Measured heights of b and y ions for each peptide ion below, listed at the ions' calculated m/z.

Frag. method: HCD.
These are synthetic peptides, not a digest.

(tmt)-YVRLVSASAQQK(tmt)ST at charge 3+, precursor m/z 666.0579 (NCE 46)
(120.066 12%) [y1] (207.098 6%) [y2] (324.705 84%) [b3^2] (381.247 12%) [b4^2] (393.234 100%) [b1]
(430.781 9%) [b5^2] (474.297 19%) [b6^2] (492.302 73%) [b2] (509.816 15%) [b7^2] (553.332 37%) [b8^2]
(564.355 57%) [y3] (588.851 21%) [b9^2] (648.403 16%) [b3] (652.880 30%) [b10^2] (692.414 28%) [y4]
(716.909 12%) [b11^2] (761.487 6%) [b4] (802.470 6%) [y13^2] (820.473 13%) [y5] (891.510 10%) [y6]
(947.588 6%) [b6] (978.542 7%) [y7] (1018.625 7%) [b7] (1049.579 4%) [y8] (1105.657 13%) [b8]
(1136.611 7%) [y9] (1176.694 15%) [b9] (1235.679 3%) [y10] (1304.752 12%) [b10] (1432.811 9%) [b11]

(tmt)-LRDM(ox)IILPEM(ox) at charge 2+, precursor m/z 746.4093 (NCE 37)
(166.053 36%) [y1] (295.096 16%) [y2] (343.254 3%) [b1] (392.149 100%) [y3] (437.755 20%) [b5^2]
(494.297 48%) [b6^2] (499.355 7%) [b2] (505.233 12%) [y4] (550.839 40%) [b7^2] (599.365 5%) [b8^2]
(614.382 18%) [b3] (663.886 7%) [b9^2] (761.418 5%) [b4] (874.502 14%) [b5] (987.586 34%) [b6]
(1100.670 41%) [b7] (1326.765 2%) [b9]

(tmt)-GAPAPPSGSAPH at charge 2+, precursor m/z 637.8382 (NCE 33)
(156.077 41%) [y1] (253.130 100%) [y2] (287.192 3%) [b1] (324.167 5%) [y3] (358.229 18%) [b2]
(468.220 4%) [y5] (526.319 53%) [b4] (623.371 5%) [b5] (652.305 3%) [y7] (749.358 14%) [y8]
(807.456 4%) [b7] (864.478 4%) [b8] (917.448 4%) [y10] (951.510 18%) [b9] (1022.547 47%) [b10]

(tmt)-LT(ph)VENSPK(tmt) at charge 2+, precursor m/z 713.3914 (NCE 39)
(343.254 47%) [b1] (376.276 18%) [y1] (473.328 100%) [y2] (524.268 3%) [b2] (560.361 24%) [y3]
(623.337 2%) [b3] (674.403 26%) [y4] (752.379 3%) [b4] (803.446 26%) [y5] (902.514 25%) [y6]

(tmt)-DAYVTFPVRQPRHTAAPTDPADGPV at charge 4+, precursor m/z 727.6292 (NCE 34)
(215.139 39%) [y2] (272.160 8%) [y3] (345.197 3%) [b1] (387.187 1%) [y4] (416.234 1%) [b2]
(555.277 2%) [y6] (579.298 3%) [b3] (633.346 1%) [b14^3] (639.856 2%) [b9^2] (657.025 2%) [b15^3]
(678.366 2%) [b4] (680.704 9%) [b16^3] (703.885 2%) [b10^2] (746.738 4%) [b18^3] (752.411 3%) [b11^2]
(779.414 14%) [b5] (785.080 100%) [b19^3] (817.431 4%) [b20^3] (841.110 8%) [b21^3] (879.452 17%) [b22^3]
(893.453 1%) [y17^2] (898.459 15%) [b23^3] (926.482 1%) [b6] (1177.116 1%) [b19^2]

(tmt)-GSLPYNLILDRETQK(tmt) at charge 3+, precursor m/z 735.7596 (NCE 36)
(374.224 3%) [b2] (376.276 2%) [y1] (445.766 6%) [y5^2] (487.308 5%) [b3] (605.382 2%) [y3]
(734.425 2%) [y4] (736.427 100%) [b11^2] (859.986 1%) [y12^2] (861.467 4%) [b6] (974.551 2%) [b7]
(1315.746 3%) [b10]

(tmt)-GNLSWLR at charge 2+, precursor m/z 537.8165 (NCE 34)
(175.119 100%) [y1] (401.235 12%) [b2] (514.319 25%) [b3] (601.351 75%) [b4] (787.430 75%) [b5]
(788.441 38%) [y6] (900.514 38%) [b6]

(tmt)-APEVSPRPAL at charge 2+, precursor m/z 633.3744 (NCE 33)
(203.139 1%) [y2] (300.192 22%) [y3] (301.207 100%) [b1] (398.260 1%) [b2] (483.274 5%) [y9^2]
(483.782 50%) [b7^2] (527.303 19%) [b3] (553.346 7%) [y5] (567.827 7%) [b9^2] (626.371 12%) [b4]
(640.378 5%) [y6] (713.403 15%) [b5] (739.446 15%) [y7] (868.489 2%) [y8] (965.541 44%) [y9]
(966.557 28%) [b7]

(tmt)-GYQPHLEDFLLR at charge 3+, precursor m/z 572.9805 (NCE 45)
(175.119 43%) [y1] (287.192 24%) [b1] (288.203 7%) [y2] (401.287 5%) [y3] (406.716 12%) [b5^2]
(450.255 71%) [b2] (463.258 3%) [b6^2] (527.780 2%) [b7^2] (548.355 35%) [y4] (578.314 100%) [b3]
(585.293 7%) [b8^2] (663.382 9%) [y5] (675.366 2%) [b4] (792.425 13%) [y6] (812.425 2%) [b5]
(905.509 16%) [y7] (1042.568 4%) [y8] (1139.621 2%) [y9]

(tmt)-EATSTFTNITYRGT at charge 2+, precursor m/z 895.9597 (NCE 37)
(333.188 10%) [y3] (359.213 100%) [b1] (430.250 60%) [b2] (496.251 16%) [y4] (531.298 41%) [b3]
(597.299 16%) [y5] (618.330 26%) [b4] (630.815 4%) [y11^2] (710.383 7%) [y6] (719.377 45%) [b5]
(807.920 32%) [b12^2] (824.426 13%) [y7] (836.431 13%) [b13^2] (866.446 36%) [b6] (925.474 15%) [y8]
(967.493 21%) [b7] (1072.542 14%) [y9] (1081.536 38%) [b8] (1173.590 10%) [y10] (1194.620 13%) [b9]
(1260.622 20%) [y11] (1295.668 7%) [b10] (1361.670 16%) [y12] (1432.707 24%) [y13]

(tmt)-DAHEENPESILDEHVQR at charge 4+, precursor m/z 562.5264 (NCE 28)
(175.119 10%) [y1] (270.156 24%) [y4^2] (277.150 48%) [b3^2] (303.178 19%) [y2] (334.677 38%) [y5^2]
(341.672 52%) [b4^2] (345.197 19%) [b1] (392.191 24%) [y6^2] (402.246 33%) [y3] (406.193 62%) [b5^2]
(416.234 19%) [b2] (441.561 33%) [y11^3] (448.733 24%) [y7^2] (463.214 100%) [b6^2] (505.275 5%) [y8^2]
(511.741 10%) [b7^2] (539.305 24%) [y4] (548.791 24%) [y9^2] (553.293 33%) [b3] (576.262 29%) [b8^2]
(613.312 10%) [y10^2] (615.953 10%) [b14^3] (619.778 33%) [b9^2] (634.970 10%) [y16^3] (661.839 62%) [y11^2]
(668.347 19%) [y5] (682.336 5%) [b4] (718.860 14%) [y12^2] (783.374 43%) [y6] (790.375 14%) [b12^2]
(811.378 5%) [b5] (896.458 24%) [y7] (925.421 14%) [b6] (1096.575 10%) [y9]

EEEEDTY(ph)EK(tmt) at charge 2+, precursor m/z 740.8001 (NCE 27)
(259.092 56%) [b2] (376.276 56%) [y1] (388.135 24%) [b3] (425.201 21%) [y4^2] (482.715 21%) [y5^2]
(505.318 96%) [y2] (517.178 20%) [b4] (547.236 17%) [y6^2] (611.758 34%) [y7^2] (632.205 17%) [b5]
(748.348 74%) [y3] (849.396 84%) [y4] (964.423 100%) [y5] (1093.465 29%) [y6]

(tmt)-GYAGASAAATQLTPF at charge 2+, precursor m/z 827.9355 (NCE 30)
(166.086 2%) [y1] (263.139 100%) [y2] (364.187 12%) [y3] (450.255 3%) [b2] (521.292 4%) [b3]
(578.314 2%) [b4] (649.351 10%) [b5] (736.383 12%) [b6] (807.420 22%) [b7] (878.457 29%) [b8]
(949.494 29%) [b9] (1006.520 2%) [y10] (1050.542 17%) [b10] (1134.579 1%) [y12] (1178.600 16%) [b11]
(1291.684 17%) [b12] (1392.732 25%) [b13]